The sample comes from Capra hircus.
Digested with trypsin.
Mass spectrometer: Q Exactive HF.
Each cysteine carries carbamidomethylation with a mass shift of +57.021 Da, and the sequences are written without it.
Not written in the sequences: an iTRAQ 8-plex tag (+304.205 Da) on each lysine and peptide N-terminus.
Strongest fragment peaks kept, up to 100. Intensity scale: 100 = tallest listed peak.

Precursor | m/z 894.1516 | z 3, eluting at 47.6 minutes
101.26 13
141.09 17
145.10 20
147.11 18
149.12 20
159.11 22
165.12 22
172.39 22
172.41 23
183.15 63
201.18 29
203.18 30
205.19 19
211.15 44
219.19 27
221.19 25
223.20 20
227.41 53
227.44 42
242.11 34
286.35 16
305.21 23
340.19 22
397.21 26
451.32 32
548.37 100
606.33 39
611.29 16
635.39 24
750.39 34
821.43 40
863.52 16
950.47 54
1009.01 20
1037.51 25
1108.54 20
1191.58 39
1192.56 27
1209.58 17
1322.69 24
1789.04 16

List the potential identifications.
  TAESGAQ(deam)SATLPLEGVDISPK 99%

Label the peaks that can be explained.
548.37 [y2], 950.47 [b7], 821.43 [b6], 606.33 [b3], 1191.58 [b10-18], 750.39 [b5], 451.32 [y1], 1192.56 [b10-17], 397.21 [PLEG internal], 1037.51 [b8], 1322.69 [b11], 635.39 [y3], 305.21 [tag ion], 1108.54 [b9], 1209.58 [b10], 863.52 [y5]

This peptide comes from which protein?
peptidylprolyl isomerase (A0A8C2NN23), residues 8 to 28; number of other genes with the same peptide: 3.

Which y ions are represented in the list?
y1, y2, y3 and y5.